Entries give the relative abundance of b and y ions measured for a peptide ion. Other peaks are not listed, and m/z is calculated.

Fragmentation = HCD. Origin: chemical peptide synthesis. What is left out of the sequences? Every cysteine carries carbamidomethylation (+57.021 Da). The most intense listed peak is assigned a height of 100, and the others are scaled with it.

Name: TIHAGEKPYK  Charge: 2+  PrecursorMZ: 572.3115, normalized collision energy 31
147.1128/10 y1
215.1390/4 b2
310.1761/3 y2
352.1979/23 b3
407.2289/12 y3
423.2350/4 b4
465.2456/100 y8(2+)
499.2587/3 b9(2+)
535.3239/5 y4
609.2991/3 b6
721.3879/18 y6
737.3940/4 b7
792.4250/24 y7
929.4839/16 y8

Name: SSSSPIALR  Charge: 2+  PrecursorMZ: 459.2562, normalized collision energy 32
175.0713/25 b2
175.1190/39 y1
262.1034/1 b3
285.1921/39 y5(2+)
288.2030/5 y2
328.7081/3 y6(2+)
359.2401/18 y3
472.3242/17 y4
569.3770/100 y5
656.4090/28 y6
743.4410/59 y7
830.4730/3 y8

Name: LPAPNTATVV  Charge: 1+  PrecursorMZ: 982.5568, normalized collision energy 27
211.1441/4 b2
282.1812/3 b3
318.2024/1 y3
379.2340/3 b4
490.2871/1 y5
493.2769/15 b5
594.3246/18 b6
665.3617/50 b7
701.3828/100 y7
766.4094/37 b8
772.4199/16 y8
865.4778/90 b9
869.4727/22 y9

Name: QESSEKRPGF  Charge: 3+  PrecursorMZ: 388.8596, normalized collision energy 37
166.0863/32 y1
223.1077/8 y2
302.6819/9 y5(2+)
320.1605/49 y3
367.2032/5 y6(2+)
410.7192/29 y7(2+)
454.2352/24 y8(2+)
476.2616/60 y4
604.3566/100 y5
733.3992/49 y6
820.4312/30 y7
907.4632/5 y8

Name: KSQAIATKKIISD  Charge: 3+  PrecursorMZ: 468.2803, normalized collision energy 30
134.0448/54 y1
216.1343/9 b2
221.0768/100 y2
264.6606/4 b5(2+)
334.1609/7 y3
344.1928/9 b3
352.2211/4 y6(2+)
402.7449/18 y7(2+)
415.2299/44 b4
438.2635/15 y8(2+)
478.7980/11 b9(2+)
494.8055/6 y9(2+)
528.3140/37 b5
530.3240/14 y10(2+)
535.3400/40 b10(2+)
575.3399/17 y5
591.8821/45 b11(2+)
594.3533/11 y11(2+)
599.3511/18 b6
635.3981/13 b12(2+)
637.8694/97 y12(2+)
700.3988/6 b7
703.4349/24 y6
804.4825/25 y7
828.4938/10 b8
875.5197/23 y8
988.6037/7 y9
1059.6409/6 y10